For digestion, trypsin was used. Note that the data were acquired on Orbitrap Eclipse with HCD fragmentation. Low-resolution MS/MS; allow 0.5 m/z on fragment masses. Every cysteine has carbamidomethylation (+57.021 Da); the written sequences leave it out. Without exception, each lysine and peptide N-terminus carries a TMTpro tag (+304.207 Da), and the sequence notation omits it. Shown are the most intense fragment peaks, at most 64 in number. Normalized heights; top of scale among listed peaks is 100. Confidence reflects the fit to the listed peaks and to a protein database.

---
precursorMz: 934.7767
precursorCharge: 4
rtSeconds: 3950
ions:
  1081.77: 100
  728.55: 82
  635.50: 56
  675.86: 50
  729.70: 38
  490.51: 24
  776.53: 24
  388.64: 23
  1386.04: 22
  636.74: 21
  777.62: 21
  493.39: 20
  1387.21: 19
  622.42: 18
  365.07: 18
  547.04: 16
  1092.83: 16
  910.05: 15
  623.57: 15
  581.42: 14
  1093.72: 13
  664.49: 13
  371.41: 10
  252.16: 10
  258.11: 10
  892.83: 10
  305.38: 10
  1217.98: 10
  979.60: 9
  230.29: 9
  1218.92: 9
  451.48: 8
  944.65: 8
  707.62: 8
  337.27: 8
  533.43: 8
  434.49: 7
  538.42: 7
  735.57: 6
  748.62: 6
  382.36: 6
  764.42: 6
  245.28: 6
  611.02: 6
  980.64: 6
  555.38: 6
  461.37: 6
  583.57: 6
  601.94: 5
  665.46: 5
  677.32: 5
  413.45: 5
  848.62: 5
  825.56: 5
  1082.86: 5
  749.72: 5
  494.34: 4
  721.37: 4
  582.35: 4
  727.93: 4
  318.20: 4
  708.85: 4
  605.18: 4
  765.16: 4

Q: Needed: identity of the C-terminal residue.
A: K (lysine).

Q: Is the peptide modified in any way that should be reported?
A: Yes. Reportable: oxidation on M3.

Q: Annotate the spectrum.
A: 451.48 is y1 +K, 538.42 is y2 +S, 635.50 is y3 +P, 764.42 is y4 +E, 892.83 is y5 +Q, 1217.98 is y8 +PID, 1386.04 is y10 +PA, 721.37 is y14³⁺, 581.42 is b2 +EF, 728.55 is b3 +M(ox), 365.07 is b3²⁺, 825.56 is b4 +P, 979.60 is b6 +PG, 490.51 is b6²⁺, 1092.83 is b7 +L, 547.04 is b7²⁺, 582.35 is b2 M+1, 729.70 is b3 M+1, 980.64 is b6 M+1, 1093.72 is b7 M+1, 1218.92 is y8 M+1, 1387.21 is y10 M+1

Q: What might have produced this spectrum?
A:
#1 EFM(ox)PPGLQELIPFVKPAPIDQEPSK (high, 99%)

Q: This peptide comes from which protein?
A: Serine--tRNA ligase, cytoplasmic (Sars1, P26638), residues 458 to 482.

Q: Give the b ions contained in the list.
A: b2, b3, b4, b6 and b7.

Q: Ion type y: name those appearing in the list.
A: y1, y2, y3, y4, y5, y8, y10 and y14.